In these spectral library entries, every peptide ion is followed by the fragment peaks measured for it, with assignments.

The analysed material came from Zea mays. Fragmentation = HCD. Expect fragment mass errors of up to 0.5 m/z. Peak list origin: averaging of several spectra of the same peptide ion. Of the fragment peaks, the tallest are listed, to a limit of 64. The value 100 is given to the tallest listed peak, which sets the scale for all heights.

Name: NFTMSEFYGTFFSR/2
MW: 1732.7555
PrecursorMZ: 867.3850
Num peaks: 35
158.09 5 y_1-NH3
197.20 6
215.21 5
217.18 29
233.21 12
304.19 9
345.22 68 b_3-H2O
363.25 27 b_3
374.25 8
409.32 17 y_3
413.34 4
441.34 8
459.35 13
486.33 8
539.37 8 y_4-NH3
556.34 20 y_4
657.41 12 y_5
714.46 75 y_6
715.41 21 y_6 13C
877.55 70 y_7
878.53 27 y_7 13C
1024.54 76 y_8
1025.59 43 y_8 13C
1135.64 7 y_9-H2O
1153.63 40 y_9
1154.61 23 y_9 13C
1222.64 10 y_10-H2O
1223.59 7
1240.63 100 y_10
1241.62 70 y_10 13C
1371.70 55 y_11
1372.70 41 y_11 13C
1454.71 5
1472.74 58 y_12
1473.73 39 y_12 13C
Est. probability: 99%

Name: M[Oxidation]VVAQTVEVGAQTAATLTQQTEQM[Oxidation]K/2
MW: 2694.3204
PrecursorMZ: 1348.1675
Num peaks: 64
212.17 28
219.10 26 a_2
247.18 42 b_2
318.24 22 a_3
329.19 24
330.31 32
346.17 100 b_3
358.23 23
382.25 30
417.29 39 b_4
426.28 21
444.26 25
457.38 23
481.36 31
509.45 27
527.43 21 b_5-H2O
539.29 27
599.50 25
600.37 25
610.39 26
628.39 38 b_6-H2O
646.40 37 b_6
652.35 42 y_5
663.30 26
699.65 21
727.30 30
763.52 21 y_6-NH3
780.50 44 y_6
788.63 22
792.62 22
796.48 22
801.27 22
827.48 24
834.71 23
857.51 26 b_8-NH3
874.41 44 b_8
908.31 22
909.68 22
945.56 41 a_9
973.64 55 b_9
1009.55 60 y_8
1058.56 25
1065.52 25
1122.67 44 y_9
1159.64 26
1223.70 47 y_10
1230.71 35
1294.77 41 y_11
1302.75 21 a_13
1319.84 30
1320.92 25
1365.74 25 y_12
1387.68 40
1388.71 35
1402.86 34
1466.88 34 y_13
1475.73 24
1659.01 87
1659.98 30
1665.97 29 y_15
1723.02 79 y_16
1723.96 32 y_16 13C
1821.98 22 y_17
1945.83 25
Est. probability: 99%

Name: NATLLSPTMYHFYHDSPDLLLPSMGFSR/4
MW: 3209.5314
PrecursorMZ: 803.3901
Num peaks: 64
141.14 3
157.06 3
158.10 11 a_2 or y_1-NH3
185.17 3
186.14 10 b_2
187.22 7
213.16 3
215.21 4
269.19 16 b_3-H2O
270.17 3
287.19 4 b_3
326.30 3
382.32 9 b_4-H2O
391.36 20 y_7^2 or y_3-H2O
400.27 3 b_4
466.30 9 y_4
597.39 10 y_5
598.43 3 y_5 13C
640.53 4
684.45 17 y_6
685.49 6 y_6 13C
691.85 6
746.59 8
763.52 4 y_7-H2O
764.44 4 y_7-NH3
781.48 100 y_7
782.44 36 y_7 13C
783.46 9
789.06 3
790.10 11
832.62 3
837.64 3
846.68 16
847.57 5
859.69 5
889.23 4
894.51 18 y_8
895.56 7 y_8 13C
903.22 16
904.11 6
945.74 5
953.77 4
959.76 9
960.70 3
1001.68 3
1007.64 6 y_9
1009.90 5
1010.78 3
1016.31 4
1037.22 4
1046.14 7 b_18^2
1066.81 4
1088.80 4
1093.81 4
1094.71 3
1102.81 9 b_19^2
1103.74 3
1120.70 3 y_10
1141.83 3 y_19^2
1159.35 7 b_20^2
1192.57 3
1306.44 5 y_22^2
1332.79 3 y_12
1349.94 3 y_23^2
Est. probability: 99%